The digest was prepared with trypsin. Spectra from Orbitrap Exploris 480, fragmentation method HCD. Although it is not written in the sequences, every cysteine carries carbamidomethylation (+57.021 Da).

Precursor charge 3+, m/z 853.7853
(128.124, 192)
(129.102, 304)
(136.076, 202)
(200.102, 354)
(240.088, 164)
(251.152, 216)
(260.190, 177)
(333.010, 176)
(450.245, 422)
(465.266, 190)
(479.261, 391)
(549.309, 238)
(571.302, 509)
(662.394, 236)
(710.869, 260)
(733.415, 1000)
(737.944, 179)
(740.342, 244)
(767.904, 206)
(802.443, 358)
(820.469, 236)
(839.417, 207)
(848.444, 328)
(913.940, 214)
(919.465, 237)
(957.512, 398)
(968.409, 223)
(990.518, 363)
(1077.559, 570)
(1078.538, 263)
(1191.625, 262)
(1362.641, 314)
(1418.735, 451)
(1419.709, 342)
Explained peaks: y(6) at 733.415; y(7) +D at 848.444; y(8) +A at 919.465; y(9) +A at 990.518; y(10) +S at 1077.559; y(13) +PML at 1418.735; b(2) +AQ at 200.102; b(4) +LH at 450.245; b(5) +V at 549.309; b(6) +I at 662.394; b(8) +SA at 820.469; b(9) +H at 957.512; b(9)++ at 479.261; b(11)++ +PS at 571.302; b(18)++ at 913.940; y(1)-H2O at 129.102; b(8)-H2O at 802.443
Rank 1: AQLHVISAHPSPMLSAADPTFQLK [90%]
PTMs: none; Chemical formula: C115H183N31O33S; Precursor error: +1.0 ppm; Bonds covered: 12 of 23; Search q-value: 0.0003; Observed mass: 2558.334 Da; Order not fixed by the main ion series: A1-Q2, L3-H4, S7-A8, P10-S11, P12-L14, P19-K24